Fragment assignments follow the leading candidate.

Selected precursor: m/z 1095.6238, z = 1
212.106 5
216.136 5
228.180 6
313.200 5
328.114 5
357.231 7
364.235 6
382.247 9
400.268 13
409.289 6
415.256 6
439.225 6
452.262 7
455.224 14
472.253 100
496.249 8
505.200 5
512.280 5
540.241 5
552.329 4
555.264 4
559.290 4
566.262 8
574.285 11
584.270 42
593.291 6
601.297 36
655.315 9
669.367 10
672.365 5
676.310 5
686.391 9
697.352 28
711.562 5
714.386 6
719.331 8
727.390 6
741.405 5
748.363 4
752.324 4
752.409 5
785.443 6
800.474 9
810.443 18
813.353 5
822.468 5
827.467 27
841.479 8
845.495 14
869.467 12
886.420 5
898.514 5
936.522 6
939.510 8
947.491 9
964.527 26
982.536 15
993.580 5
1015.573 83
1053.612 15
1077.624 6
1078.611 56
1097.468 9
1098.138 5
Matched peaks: 382.247 (y3 +LHL); 939.510 (y8); 357.231 (b3 +RVT); 472.253 (b4 +D); 601.297 (b5 +E); 714.386 (b6 +I); 827.467 (b7 +L); 964.527 (b8 +H); 364.235 (y3-H2O); 455.224 (b4-NH3); 584.270 (b5-NH3); 697.352 (b6-NH3); 810.443 (b7-NH3); 947.491 (b8-NH3); 228.180 (a2); 686.391 (a6); 936.522 (a8)
Assignment: RVTDEILHL 99%
Mods: none; Chemical formula: C48H82N14O15; Calculated monoisotopic mass: 1094.6084 Da; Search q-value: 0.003

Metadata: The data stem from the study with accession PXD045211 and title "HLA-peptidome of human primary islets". The sample was prepared from Homo sapiens. These are peptides measured without any protease digest. The peptides were measured on timsTOF SCP.